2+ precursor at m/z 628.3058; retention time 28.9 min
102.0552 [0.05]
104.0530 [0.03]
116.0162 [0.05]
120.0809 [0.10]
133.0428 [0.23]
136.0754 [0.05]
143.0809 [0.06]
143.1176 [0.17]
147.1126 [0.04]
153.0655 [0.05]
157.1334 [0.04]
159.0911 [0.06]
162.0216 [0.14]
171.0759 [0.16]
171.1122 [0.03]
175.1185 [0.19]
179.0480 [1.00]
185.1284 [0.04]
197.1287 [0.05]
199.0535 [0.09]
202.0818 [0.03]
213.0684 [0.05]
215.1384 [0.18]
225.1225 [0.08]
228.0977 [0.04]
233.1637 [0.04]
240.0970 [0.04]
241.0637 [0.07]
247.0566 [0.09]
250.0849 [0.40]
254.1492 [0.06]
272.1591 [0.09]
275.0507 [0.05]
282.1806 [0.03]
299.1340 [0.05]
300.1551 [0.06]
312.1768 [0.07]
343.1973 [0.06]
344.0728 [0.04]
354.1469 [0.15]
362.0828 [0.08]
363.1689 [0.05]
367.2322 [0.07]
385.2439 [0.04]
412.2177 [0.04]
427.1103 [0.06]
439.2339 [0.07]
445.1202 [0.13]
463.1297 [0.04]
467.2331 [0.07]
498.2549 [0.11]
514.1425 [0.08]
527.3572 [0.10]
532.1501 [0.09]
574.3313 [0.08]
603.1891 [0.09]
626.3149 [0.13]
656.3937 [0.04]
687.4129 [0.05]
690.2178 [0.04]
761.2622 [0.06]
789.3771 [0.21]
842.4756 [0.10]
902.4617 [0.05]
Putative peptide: C[+39.9949]PLLYQWHR - moderate
Fragment matches:
102.0552 [0.05] [n/a]
104.0530 [0.03] [n/a]
116.0162 [0.05] [a1]
120.0809 [0.10] [n/a]
133.0428 [0.23] [n/a]
136.0754 [0.05] [immonium Y]
143.0809 [0.06] [n/a]
143.1176 [0.17] [n/a]
147.1126 [0.04] [n/a]
153.0655 [0.05] [n/a]
157.1334 [0.04] [n/a]
159.0911 [0.06] [immonium W]
162.0216 [0.14] [n/a]
171.0759 [0.16] [n/a]
171.1122 [0.03] [n/a]
175.1185 [0.19] [y1]
179.0480 [1.00] [n/a]
185.1284 [0.04] [n/a]
197.1287 [0.05] [n/a]
199.0535 [0.09] [n/a]
202.0818 [0.03] [n/a]
213.0684 [0.05] [a2]
215.1384 [0.18] [n/a]
225.1225 [0.08] [n/a]
228.0977 [0.04] [n/a]
233.1637 [0.04] [n/a]
240.0970 [0.04] [n/a]
241.0637 [0.07] [b2]
247.0566 [0.09] [n/a]
250.0849 [0.40] [n/a]
254.1492 [0.06] [n/a]
272.1591 [0.09] [n/a]
275.0507 [0.05] [n/a]
282.1806 [0.03] [n/a]
299.1340 [0.05] [n/a]
300.1551 [0.06] [n/a]
312.1768 [0.07] [y2]
343.1973 [0.06] [n/a]
344.0728 [0.04] [n/a]
354.1469 [0.15] [b3]
362.0828 [0.08] [n/a]
363.1689 [0.05] [n/a]
367.2322 [0.07] [n/a]
385.2439 [0.04] [n/a]
412.2177 [0.04] [n/a]
427.1103 [0.06] [n/a]
439.2339 [0.07] [a4]
445.1202 [0.13] [n/a]
463.1297 [0.04] [n/a]
467.2331 [0.07] [b4]
498.2549 [0.11] [y3]
514.1425 [0.08] [n/a]
527.3572 [0.10] [n/a]
532.1501 [0.09] [n/a]
574.3313 [0.08] [n/a]
603.1891 [0.09] [n/a]
626.3149 [0.13] [y4]
656.3937 [0.04] [n/a]
687.4129 [0.05] [n/a]
690.2178 [0.04] [n/a]
761.2622 [0.06] [n/a]
789.3771 [0.21] [y5]
842.4756 [0.10] [n/a]
902.4617 [0.05] [y6]

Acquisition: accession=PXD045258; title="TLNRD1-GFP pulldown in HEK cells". The biological source of the sample is Homo sapiens. Sample details: strain: HEK293T; material: cell lysate; genotype: transient expression of GFP-TLNRD1; treatment: GFP-TLNRD1 bait; medium: DMEM with 10% fetal bovine serum; extract: GFP-Trap pulldown. The digesting enzyme was trypsin. Instrument = Orbitrap Fusion Lumos; fragmentation = HCD.